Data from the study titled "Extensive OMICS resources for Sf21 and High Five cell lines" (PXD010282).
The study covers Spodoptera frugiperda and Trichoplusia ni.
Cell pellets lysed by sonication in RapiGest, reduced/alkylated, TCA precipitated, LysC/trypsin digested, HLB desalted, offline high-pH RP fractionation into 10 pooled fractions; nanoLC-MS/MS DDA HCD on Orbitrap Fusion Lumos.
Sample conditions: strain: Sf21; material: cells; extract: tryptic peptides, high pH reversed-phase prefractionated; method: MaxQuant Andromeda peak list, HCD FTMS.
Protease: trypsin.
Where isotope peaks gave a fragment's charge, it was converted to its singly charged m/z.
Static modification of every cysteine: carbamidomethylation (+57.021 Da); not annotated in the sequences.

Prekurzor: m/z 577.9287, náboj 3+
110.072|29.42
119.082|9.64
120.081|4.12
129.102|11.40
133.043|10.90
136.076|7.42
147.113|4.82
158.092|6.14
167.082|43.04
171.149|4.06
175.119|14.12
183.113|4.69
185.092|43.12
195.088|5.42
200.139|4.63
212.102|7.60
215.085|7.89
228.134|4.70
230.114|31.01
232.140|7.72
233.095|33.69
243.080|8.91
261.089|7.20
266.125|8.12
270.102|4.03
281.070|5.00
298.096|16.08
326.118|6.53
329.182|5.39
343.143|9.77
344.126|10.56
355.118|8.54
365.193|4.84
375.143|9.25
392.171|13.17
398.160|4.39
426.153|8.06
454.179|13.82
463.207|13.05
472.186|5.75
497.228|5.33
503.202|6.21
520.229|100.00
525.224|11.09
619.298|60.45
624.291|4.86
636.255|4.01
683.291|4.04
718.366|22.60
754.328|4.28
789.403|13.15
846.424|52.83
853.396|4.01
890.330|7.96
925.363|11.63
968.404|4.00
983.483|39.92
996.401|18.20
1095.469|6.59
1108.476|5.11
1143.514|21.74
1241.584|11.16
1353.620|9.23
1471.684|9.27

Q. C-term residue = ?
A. That is arginine (R).

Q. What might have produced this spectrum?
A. EMTQVCHGAVVGACGR
Estimated confidence: 0.99
Next best: none

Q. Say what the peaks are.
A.
ion	m/z
imm(H)	110.07
imm(C(cam))	133.04
y1-NH3	158.09
y1	175.12
internal-HG	195.09
internal-QV-CO	200.14
internal-TQ-H2O	212.10
internal-QV	228.13
internal-TQ	230.11
y2	232.14
a2	233.10
b2-H2O	243.08
b2	261.09
internal-HGA	266.13
internal-CH-CO	270.10
internal-CH	298.10
internal-TQV	329.18
b3-H2O	344.13
internal-CHG	355.12
internal-HGAV	365.19
y3-NH3	375.14
y3	392.17
internal-CHGA	426.15
y4	463.21
b8^2	472.19
y5-NH3	503.20
y5	520.23
internal-QVCH	525.22
y6	619.30
y7	718.37
y8	789.40
y9	846.42
b8-H2O	925.36
y10	983.48
b9-H2O	996.40
b10-H2O	1095.47
y11	1143.51
y13-NH3	1353.62
y14	1471.68

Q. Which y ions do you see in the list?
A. y1, y2, y3, y4, y5, y6, y7, y8, y9, y10, y11 and y14.

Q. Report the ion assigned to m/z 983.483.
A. The peak at m/z 983.483 belongs to y10, i.e. the last 10 residues (HGAVVGACGR), charge 1+.

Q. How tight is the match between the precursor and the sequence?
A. Taking 577.9290 as the calculated m/z, the error equals -0.5 ppm.